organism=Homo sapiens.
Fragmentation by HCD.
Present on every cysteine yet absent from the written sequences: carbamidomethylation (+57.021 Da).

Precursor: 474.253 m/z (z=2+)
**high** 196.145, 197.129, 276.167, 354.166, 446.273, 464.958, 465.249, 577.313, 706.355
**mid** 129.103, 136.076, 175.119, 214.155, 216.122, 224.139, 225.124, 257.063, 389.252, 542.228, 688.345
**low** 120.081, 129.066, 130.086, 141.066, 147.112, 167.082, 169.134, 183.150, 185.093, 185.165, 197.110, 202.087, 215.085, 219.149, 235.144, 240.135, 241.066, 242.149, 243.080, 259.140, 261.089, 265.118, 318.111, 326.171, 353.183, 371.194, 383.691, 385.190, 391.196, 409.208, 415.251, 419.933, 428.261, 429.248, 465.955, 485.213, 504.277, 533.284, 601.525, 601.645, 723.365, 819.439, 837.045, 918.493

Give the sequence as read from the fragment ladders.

In neutral form, the 2+ precursor at m/z 474.253 has a mass of 946.491 Da.

y series | from C-terminus | start H2O + H+ (19.018):
y1 175.119: +156.101 = R
y2 276.167: +101.048 = T
y3 389.252: +113.085 = L/I
y4 446.273: +57.021 = G
y5 577.313: +131.040 = M
y6 706.355: +129.042 = E
y7 819.439: +113.084 = L/I
Delta (MH+ - last y): 128.06 = Q

b ions read from the N-terminal end; the starting point is a proton (1.007):
b2 242.149: +241.142 = a gap, perhaps L/I + Q
b3 371.194: +129.045 = E

The peptide in the match is QLEMGLTR, at 946.491 Da by calculation. The mass differences alone cannot distinguish L from I.

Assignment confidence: 99%
Fragment ions: 175.119 y1, 276.167 y2, 389.252 y3, 446.273 y4, 577.313 y5, 706.355 y6, 819.439 y7, 242.149 b2, 371.194 b3, 259.140 y2-NH3, 428.261 y4-H2O, 429.248 y4-NH3, 688.345 y6-H2O, 224.139 b2-H2O, 225.124 b2-NH3, 353.183 b3-H2O, 354.166 b3-NH3, 542.228 b5-NH3, 214.155 a2, 465.249 p-H2O++, 243.080 EM-H2O internal, 261.089 EM internal, 318.111 EMG internal